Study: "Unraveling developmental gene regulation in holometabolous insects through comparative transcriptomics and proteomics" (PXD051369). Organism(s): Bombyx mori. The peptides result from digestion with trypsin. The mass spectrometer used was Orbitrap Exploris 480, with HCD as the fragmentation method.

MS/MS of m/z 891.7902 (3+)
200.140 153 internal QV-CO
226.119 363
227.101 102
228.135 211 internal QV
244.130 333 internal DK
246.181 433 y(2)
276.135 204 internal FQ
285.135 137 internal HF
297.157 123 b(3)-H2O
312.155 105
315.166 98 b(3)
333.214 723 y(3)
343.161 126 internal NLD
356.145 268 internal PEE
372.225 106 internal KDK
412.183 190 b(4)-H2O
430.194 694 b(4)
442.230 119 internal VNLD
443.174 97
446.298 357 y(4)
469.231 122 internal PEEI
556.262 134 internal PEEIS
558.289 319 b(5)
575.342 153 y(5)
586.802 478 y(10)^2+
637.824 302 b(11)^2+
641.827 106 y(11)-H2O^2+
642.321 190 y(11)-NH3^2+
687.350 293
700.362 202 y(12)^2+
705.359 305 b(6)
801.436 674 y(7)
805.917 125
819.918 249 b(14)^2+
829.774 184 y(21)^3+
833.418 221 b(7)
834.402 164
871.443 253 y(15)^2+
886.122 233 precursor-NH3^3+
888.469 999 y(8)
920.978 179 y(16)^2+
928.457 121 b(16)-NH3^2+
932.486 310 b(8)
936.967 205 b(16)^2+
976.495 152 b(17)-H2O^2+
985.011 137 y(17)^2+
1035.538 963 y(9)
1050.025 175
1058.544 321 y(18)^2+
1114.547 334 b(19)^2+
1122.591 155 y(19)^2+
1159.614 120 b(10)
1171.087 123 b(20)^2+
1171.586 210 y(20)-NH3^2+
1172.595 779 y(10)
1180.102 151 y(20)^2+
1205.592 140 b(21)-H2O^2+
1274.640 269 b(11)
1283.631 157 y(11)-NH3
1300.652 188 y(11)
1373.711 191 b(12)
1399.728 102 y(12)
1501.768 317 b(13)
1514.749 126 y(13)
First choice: ADKDKFQVNLDVQHFSPEEISVK
Certainty: 99%
Other candidates: -
Modified residues: none; Chemical formula: C119H185N31O39; Mass error: +1.6 ppm; Backbone bonds with an ion: 18 of 22; Precursor neutral mass: 2672.349 Da; Residues whose order the peaks leave open: A1-D2, N9-L10, P17-E18, V22-K23